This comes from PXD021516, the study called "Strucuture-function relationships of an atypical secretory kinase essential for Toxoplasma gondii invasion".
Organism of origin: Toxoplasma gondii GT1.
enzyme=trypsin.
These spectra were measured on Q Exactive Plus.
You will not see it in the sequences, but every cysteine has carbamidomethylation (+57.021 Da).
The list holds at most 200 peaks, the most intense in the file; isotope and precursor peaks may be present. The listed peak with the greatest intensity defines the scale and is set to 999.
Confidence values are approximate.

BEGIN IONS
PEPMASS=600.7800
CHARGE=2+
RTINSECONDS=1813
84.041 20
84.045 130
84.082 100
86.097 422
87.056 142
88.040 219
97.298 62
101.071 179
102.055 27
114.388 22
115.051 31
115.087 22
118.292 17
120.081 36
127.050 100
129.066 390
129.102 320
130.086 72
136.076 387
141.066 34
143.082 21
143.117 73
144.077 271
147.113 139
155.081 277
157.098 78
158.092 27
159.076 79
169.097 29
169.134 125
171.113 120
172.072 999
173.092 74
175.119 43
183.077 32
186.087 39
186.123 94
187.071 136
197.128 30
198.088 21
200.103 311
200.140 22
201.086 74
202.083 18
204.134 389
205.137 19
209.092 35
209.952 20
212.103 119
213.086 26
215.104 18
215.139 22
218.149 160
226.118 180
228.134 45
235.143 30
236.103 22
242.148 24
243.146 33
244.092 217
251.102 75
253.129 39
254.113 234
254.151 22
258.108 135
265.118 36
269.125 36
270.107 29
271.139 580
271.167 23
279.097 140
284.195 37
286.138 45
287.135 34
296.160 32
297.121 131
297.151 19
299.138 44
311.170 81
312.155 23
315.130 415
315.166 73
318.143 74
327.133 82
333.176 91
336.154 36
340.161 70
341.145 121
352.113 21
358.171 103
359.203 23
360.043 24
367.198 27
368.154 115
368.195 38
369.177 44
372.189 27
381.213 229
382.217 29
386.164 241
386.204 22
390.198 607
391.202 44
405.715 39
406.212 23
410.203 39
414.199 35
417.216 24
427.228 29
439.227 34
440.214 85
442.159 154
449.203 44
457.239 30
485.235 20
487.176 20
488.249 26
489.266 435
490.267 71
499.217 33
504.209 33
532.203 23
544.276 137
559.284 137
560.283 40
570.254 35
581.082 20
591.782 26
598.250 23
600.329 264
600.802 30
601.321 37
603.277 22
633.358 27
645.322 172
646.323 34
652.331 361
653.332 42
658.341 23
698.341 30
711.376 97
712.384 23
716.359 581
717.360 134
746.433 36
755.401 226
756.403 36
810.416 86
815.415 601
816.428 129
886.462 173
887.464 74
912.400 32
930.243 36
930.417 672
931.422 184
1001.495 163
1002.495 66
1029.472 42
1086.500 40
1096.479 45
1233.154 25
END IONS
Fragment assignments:
ion	m/z
b2+	172.072
y8+	930.417
y4+	390.198
b3+	271.139
y5+	489.266
y2+	204.134
imm. Y	136.076
y6+	652.331
y1-H2O+	129.102
a2+	144.077
b4+	386.164
b3-NH3+	254.113
imm. D	88.040
internal GEG	244.092
y8+ isotope	931.422
internal DYY	442.159
a1+	87.056
y1+	147.113
imm. E-H2O	84.045
b4-H2O+	368.154
a4+	358.171
imm. K-NH3	84.082
y2-H2O+	186.123
y3+	333.176
y3-H2O+	315.166
y1-NH3+	130.086
y5+ isotope	490.267
internal VGE	286.138
y4+ isotope	391.202
internal YVGE	449.203
y6+ isotope	653.332
y10+	1086.500
b3-H2O+	253.129
a3+	243.146
y8-H2O+	912.400
imm. E	102.055
y4-H2O+	372.189
b5-NH3+	532.203
y2+ isotope	205.137
Interpretation: NGVDYYVGEGK (very high, 99%)
Calculated monoisotopic mass: 1199.5459 Da; Precursor mass error: -0.3 ppm; Explained intensity: 44%; Bonds covered: 10 of 10; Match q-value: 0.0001; Organism: Toxoplasma gondii; Observed mass: 1199.545 Da
Probably co-isolated: AGADAVATYYAK, charge 2, m/z 600.80; its peaks: b2+ 129.066, b3+ 200.103, y2+ 218.149, b4+ 315.130, y3+ 381.213, b6+ 485.235, y4+ 544.276, y5+ 645.322, y6+ 716.359, y8+ 886.462, y9+ 1001.495